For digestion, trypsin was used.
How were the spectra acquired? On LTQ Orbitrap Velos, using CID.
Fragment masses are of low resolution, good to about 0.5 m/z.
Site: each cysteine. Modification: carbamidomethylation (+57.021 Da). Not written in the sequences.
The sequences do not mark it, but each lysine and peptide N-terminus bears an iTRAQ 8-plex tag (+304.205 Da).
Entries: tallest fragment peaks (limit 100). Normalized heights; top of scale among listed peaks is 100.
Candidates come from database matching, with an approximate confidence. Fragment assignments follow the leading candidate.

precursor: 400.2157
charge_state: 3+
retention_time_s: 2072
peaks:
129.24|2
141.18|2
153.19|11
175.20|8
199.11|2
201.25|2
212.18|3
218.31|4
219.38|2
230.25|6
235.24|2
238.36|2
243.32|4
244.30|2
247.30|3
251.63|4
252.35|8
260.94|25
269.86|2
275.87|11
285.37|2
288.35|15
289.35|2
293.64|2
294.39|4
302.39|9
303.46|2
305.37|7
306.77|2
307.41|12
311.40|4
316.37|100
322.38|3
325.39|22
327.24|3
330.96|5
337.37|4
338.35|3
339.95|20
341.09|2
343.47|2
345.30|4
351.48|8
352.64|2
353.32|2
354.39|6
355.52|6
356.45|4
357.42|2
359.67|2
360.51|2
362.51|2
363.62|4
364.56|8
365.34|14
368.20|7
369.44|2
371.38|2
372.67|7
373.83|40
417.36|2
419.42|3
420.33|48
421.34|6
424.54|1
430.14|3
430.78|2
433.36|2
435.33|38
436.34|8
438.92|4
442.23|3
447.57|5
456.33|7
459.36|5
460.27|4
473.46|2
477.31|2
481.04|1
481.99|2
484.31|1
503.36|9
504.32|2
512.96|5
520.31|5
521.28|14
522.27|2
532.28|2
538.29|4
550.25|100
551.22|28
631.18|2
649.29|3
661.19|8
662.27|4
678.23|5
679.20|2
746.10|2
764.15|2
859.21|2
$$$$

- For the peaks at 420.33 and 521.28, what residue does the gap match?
  The interval measures 100.95 and matches threonine (T), residue mass 101.05.

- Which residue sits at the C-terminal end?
  The residue is arginine (R).

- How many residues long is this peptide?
  The peptide is 7 residues long.

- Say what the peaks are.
  550.25 y4; 420.33 b1; 373.83 b4-H2O++; 435.33 y3; 551.22 y4 iso1; 325.39 b3++; 339.95 y5++; 288.35 y2; 521.28 b2; 275.87 y4++; 503.36 b2-H2O; 175.20 y1; 436.34 y3 iso1; 421.34 b1 iso1; 522.27 b2 iso1; 504.32 b2-H2O iso1

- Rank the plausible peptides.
  DTQDFIR (confidence 99%)